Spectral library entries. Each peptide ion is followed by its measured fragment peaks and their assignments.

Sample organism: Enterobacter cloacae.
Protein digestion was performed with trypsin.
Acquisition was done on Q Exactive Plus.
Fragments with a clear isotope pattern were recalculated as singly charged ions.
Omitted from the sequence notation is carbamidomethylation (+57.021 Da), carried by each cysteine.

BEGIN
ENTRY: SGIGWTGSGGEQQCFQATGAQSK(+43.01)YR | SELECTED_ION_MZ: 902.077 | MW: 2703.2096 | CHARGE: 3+
mz | Abund | label
:--- | :--- | :---
852.4346 | 999 | y7
953.4837 | 952 | y8
1024.5201 | 904 | y9
1152.5768 | 391 | y10
596.3168 | 360 | y4
1135.5573 | 278 | y10-NH3
724.3750 | 264 | y5
910.4783 | 263 | 
795.4127 | 233 | y6
981.5148 | 218 | 
473.2514 | 206 | a5
1245.5575 | 201 | b13
1007.4986 | 200 | y9-NH3
501.2482 | 199 | b5
809.4266 | 195 | 
338.1823 | 185 | y2
936.4543 | 160 | y8-NH3
1117.5033 | 155 | b12
1299.6434 | 134 | y11
835.4116 | 126 | y7-NH3
602.2958 | 124 | b6
584.2858 | 111 | b6-H2O
436.1651 | 109 | int(QCF)
989.4321 | 108 | b11
1109.5791 | 105 | 
575.3144 | 104 | 
1459.6757 | 99 | y12
276.1353 | 91 | int(FQ)
315.1671 | 87 | b4
1251.5164 | 86 | 
348.1872 | 85 | 
1099.4938 | 83 | b12-H2O
442.2281 | 79 | 
328.1866 | 78 | 
1006.5075 | 78 | y9-H2O
509.2859 | 76 | y3
553.3095 | 74 | 
644.2679 | 72 | 
745.3107 | 71 | 
1314.5741 | 65 | 
258.1452 | 62 | b3
280.1123 | 62 | 
681.3710 | 61 | 
555.3143 | 61 | 
1227.5378 | 60 | b13-H2O
1387.5658 | 60 | b14-H2O
257.1247 | 59 | int(QQ)
399.2047 | 58 | 
1081.4761 | 58 | 
1405.5815 | 57 | b14
1405.5916 | 57 | 
1282.6272 | 57 | y11-NH3
884.4861 | 56 | 
658.3036 | 55 | 
461.2737 | 52 | 
728.3268 | 52 | 
990.4482 | 52 | 
456.2340 | 51 | 
707.3521 | 49 | y5-NH3
785.3671 | 49 | b9-H2O
566.2764 | 48 | 
746.3265 | 47 | 
244.1080 | 46 | int(GW)
1256.6368 | 46 | 
END
Confidence: 0.90